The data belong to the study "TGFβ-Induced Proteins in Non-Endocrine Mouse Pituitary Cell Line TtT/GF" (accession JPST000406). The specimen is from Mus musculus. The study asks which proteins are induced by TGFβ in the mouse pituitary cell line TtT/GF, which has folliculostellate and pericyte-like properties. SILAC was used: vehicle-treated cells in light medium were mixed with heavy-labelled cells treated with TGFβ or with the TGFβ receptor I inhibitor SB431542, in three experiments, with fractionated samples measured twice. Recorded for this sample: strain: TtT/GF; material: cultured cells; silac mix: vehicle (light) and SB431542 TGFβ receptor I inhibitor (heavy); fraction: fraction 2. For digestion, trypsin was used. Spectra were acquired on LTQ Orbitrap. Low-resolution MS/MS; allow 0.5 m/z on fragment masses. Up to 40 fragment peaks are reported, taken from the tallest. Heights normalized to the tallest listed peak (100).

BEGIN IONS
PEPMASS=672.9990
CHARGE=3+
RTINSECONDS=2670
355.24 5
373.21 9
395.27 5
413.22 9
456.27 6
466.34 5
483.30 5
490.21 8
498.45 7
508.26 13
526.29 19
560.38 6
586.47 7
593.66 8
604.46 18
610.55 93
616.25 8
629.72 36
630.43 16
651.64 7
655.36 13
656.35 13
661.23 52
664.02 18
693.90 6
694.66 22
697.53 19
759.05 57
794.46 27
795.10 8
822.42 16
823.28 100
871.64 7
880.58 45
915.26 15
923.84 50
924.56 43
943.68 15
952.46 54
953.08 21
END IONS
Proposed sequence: LGSDGAEESMETLPK(+6.02)PSEK(+6.02) [0.99]
Modified residues: a heavy SILAC label on K15 and a heavy SILAC label on K19 | Chemical formula: C71[13C]12H137N21O34S | Calculated monoisotopic mass: 2015.9760 Da | Backbone bonds with an ion: 12 of 18 | From protein: Nucleolar RNA helicase 2 (Ddx21, Q9JIK5) | Protein positions: 11-29 | Protein's organism: Mus musculus | Neutral mass: 2015.975 Da
What each peak is: y4 at 466.34; y6 at 697.53; y8 2+ at 456.27; y10 2+ at 586.47; y11 2+ at 629.72; y12 2+ at 694.66; y13 2+ at 759.05; y14 2+ at 794.46; y15 2+ at 823.28; y16 2+ at 880.58; y18 2+ at 952.46; b4 at 373.21; b7 at 630.43; b12 2+ at 604.46; b13 2+ at 661.23; y16-H2O 2+ at 871.64; y18-H2O 2+ at 943.68; b4-H2O at 355.24; b6-H2O at 483.30